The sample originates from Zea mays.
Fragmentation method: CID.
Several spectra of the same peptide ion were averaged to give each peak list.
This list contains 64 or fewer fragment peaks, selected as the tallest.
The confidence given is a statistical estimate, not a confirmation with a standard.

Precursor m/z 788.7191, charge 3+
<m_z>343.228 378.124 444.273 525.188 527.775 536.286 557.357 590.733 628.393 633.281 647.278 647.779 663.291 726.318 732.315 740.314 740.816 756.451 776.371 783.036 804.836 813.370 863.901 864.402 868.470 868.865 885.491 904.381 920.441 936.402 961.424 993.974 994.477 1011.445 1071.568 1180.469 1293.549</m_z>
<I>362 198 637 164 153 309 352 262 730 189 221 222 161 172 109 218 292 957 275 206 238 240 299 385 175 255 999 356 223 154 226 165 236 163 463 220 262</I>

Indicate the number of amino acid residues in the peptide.
Length: 19 residues.

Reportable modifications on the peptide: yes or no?
Yes; carbamidomethylation on C7.

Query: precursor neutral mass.
With 1.00728 as the proton mass, (m/z − 1.00728) × 3 = 2363.135 Da.

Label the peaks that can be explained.
y3 343.228, y4 444.273, y5 557.357, y6 628.393, y7 756.451, y8 885.491, y9 1071.568, y9^2+ 536.286, b5 663.291, b6 776.371, b7 936.402, b9 1180.469, b9^2+ 590.733, b10 1293.549, b10^2+ 647.278, b11^2+ 740.314, b12^2+ 804.836, b13^2+ 868.865, b14^2+ 904.381, b16^2+ 1011.445, y8-17 868.470, y9-17^2+ 527.775, parent-17^3+ 783.036, b10^2+ isotope 647.779, b11^2+ isotope 740.816

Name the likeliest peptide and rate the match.
EKFEELC(cam)EDLWEQALTPVK
Certainty: confident
Other candidates: none close

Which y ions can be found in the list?
y3, y4, y5, y6, y7, y8 and y9.

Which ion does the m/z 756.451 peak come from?
m/z 756.451 corresponds to y7, i.e. the last 7 residues (QALTPVK), charge 1+.

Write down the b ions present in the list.
b5, b6, b7, b9, b10, b11, b12, b13, b14 and b16.